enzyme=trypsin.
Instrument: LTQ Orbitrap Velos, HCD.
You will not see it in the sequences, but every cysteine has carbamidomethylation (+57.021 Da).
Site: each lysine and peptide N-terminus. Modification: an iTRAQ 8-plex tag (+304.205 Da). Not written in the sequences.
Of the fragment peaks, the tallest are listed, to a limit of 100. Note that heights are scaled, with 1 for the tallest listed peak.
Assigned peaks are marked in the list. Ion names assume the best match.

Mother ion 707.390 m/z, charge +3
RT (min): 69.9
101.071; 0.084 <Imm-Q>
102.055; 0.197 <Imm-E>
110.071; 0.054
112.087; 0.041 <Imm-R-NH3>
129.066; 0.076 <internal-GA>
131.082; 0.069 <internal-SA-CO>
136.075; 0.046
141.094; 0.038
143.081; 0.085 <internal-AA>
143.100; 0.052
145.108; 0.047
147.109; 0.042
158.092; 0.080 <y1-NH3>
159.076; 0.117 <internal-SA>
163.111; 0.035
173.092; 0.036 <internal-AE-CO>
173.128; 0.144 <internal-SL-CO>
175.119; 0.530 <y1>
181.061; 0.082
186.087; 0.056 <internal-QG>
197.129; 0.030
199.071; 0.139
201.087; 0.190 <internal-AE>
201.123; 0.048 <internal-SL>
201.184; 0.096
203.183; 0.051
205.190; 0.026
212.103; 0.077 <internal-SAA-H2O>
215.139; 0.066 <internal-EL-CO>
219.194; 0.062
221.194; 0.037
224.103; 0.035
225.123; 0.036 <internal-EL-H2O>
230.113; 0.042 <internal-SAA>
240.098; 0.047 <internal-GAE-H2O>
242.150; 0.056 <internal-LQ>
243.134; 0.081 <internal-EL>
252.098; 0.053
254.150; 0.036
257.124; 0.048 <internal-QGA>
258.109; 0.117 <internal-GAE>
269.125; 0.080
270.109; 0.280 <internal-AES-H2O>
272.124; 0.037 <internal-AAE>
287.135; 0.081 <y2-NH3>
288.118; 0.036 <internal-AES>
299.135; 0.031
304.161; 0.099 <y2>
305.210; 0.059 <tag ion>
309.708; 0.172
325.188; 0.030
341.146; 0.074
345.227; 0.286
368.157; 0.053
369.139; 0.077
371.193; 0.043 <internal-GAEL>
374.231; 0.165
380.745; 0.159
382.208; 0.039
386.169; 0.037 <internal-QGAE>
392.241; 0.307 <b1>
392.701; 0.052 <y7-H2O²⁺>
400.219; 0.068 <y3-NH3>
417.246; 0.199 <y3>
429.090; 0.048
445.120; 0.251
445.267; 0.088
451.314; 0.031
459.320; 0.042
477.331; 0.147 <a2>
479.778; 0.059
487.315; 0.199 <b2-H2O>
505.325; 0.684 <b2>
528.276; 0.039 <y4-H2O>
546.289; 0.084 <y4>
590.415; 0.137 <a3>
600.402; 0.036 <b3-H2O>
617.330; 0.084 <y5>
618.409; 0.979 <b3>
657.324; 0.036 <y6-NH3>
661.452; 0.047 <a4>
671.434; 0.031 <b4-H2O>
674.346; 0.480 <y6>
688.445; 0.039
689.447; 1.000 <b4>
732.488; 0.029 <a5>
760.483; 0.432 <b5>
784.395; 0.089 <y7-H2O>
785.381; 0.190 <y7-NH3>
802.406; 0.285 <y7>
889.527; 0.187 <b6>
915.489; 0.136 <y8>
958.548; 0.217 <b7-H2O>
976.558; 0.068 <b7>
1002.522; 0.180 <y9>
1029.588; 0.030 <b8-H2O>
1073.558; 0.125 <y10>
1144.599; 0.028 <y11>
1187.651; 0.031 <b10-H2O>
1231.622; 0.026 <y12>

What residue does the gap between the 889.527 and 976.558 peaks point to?
Measured gap 87.031 versus residue mass 87.032: a match to serine (S).

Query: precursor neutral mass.
2119.148 Da, where the mass equals 3 times (m/z − 1.00728).

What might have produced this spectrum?
SLLAAESAASLQGAELER
Posterior probability: 99%